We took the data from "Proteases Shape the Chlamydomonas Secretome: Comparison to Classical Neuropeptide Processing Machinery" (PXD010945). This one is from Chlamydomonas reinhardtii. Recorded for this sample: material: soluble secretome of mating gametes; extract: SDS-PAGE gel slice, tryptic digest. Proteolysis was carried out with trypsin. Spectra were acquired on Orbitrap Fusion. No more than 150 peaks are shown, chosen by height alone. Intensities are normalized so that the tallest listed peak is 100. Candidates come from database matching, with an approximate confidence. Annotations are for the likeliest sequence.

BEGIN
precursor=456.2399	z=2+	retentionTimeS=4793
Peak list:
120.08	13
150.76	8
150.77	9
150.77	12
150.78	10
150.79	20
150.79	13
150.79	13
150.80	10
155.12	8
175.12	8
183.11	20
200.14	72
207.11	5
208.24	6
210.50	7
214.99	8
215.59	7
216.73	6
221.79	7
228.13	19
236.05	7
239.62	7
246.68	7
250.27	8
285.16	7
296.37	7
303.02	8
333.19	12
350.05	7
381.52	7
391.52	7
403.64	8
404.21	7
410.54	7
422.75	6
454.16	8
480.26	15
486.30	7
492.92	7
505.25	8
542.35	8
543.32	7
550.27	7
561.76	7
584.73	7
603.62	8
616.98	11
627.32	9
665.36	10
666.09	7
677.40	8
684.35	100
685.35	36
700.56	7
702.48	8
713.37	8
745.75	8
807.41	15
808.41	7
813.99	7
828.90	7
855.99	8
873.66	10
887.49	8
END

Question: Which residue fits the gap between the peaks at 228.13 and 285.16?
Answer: The gap amounts to 57.03; the matching residue is glycine (G) at residue mass 57.02.

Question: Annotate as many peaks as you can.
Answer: [(175.12, "y_1 +R"), (333.19, "y_3 +GT"), (480.26, "y_4 +F"), (627.32, "y_5 +F"), (684.35, "y_6 +G"), (228.13, "b_2 +NL"), (285.16, "b_3 +G"), (200.14, "a_2"), (120.08, "imm(F)"), (685.35, "y_6 isotope")]

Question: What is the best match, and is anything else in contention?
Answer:
1) NLGFFGTR (confidence 99%)

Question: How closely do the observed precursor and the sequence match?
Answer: Compared with the calculated m/z (456.2403), the error amounts to -0.9 ppm.

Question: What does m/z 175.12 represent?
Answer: The peak at m/z 175.12 belongs to y_1, i.e. the last residue (R), charge 1+.

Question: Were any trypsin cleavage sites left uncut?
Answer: No site was missed.

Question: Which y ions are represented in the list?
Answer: y1, y3, y4, y5 and y6.